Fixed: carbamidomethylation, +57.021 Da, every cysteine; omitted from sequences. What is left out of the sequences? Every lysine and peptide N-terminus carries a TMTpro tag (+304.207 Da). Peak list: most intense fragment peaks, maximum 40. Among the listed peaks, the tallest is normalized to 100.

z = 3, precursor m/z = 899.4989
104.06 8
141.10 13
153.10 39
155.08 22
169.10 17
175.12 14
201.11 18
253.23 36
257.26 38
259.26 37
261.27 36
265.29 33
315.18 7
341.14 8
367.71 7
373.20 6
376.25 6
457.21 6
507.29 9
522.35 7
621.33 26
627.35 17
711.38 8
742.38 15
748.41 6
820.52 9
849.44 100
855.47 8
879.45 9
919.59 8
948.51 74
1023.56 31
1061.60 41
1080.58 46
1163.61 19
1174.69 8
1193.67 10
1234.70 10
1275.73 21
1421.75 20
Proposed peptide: AMNLDVLLTPMLGPALDLNAPGR (very high, 99%)
Modifications: only the fixed ones
Bond coverage: 15 of 22
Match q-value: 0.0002
Species: Cricetulus griseus
Observed mass: 2695.475 Da
Residues whose order the peaks leave open: L4-D5, P10-M11, P14-A15, L18-G22
Matched peaks: y1 175.12, y6 627.35, y7 742.38, y8 855.47, y10 1023.56, y11 1080.58, y12 1193.67, y14 1421.75, y14^2 711.38, b1 376.25, b2 507.29, b3 621.33, b5 849.44, b6 948.51, b7 1061.60, b8 1174.69, b9 1275.73, GP internal 155.08, imm. M 104.06

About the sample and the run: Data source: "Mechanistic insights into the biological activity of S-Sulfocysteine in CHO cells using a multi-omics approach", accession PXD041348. Origin (species): Cricetulus griseus. Enzyme: trypsin. MS instrument: timsTOF Pro.